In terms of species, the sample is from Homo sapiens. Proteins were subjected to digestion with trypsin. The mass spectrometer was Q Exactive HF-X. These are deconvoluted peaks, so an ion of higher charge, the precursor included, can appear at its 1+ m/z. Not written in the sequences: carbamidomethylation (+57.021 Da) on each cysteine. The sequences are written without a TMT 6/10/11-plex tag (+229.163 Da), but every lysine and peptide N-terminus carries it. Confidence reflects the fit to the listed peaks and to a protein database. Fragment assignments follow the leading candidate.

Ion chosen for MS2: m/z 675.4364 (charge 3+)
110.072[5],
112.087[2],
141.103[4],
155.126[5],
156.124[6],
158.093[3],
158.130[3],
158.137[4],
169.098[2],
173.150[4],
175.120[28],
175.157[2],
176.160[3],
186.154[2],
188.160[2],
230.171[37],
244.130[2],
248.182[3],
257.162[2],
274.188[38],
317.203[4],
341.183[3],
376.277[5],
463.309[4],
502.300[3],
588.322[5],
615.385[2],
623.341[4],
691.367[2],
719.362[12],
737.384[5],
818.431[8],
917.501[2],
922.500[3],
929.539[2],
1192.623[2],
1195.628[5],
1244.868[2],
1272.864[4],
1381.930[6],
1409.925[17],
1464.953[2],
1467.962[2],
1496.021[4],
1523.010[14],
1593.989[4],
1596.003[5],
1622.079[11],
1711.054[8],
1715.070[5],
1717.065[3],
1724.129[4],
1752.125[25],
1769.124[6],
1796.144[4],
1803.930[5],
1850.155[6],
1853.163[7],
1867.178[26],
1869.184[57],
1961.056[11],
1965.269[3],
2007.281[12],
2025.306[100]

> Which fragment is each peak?
175.120 y1 +R, 274.188 y2 +V, 502.300 y4 +VE, 615.385 y5 +L, 317.203 b1 +S, 1272.864 b5, 1409.925 b6 +H, 1523.010 b7 +L, 1622.079 b8 +V, 158.093 y1-NH3, 257.162 y2-NH3, 1244.868 a5, 1381.930 a6, 110.072 imm(H), 112.087 imm(R-NH3), 230.171 cleaved tag

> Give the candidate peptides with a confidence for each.
SIKKQHLVEVR
Match confidence: almost certain, 99%

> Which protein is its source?
Cytoplasmic dynein 1 heavy chain 1 (DYNC1H1, Q14204), residues 3298 to 3308.

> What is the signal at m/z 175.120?
That peak, m/z 175.120, is y1: the last residue (R), charge 1+.

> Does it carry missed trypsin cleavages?
n = 2; after K3 and K4.

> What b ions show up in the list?
b1, b5, b6, b7 and b8.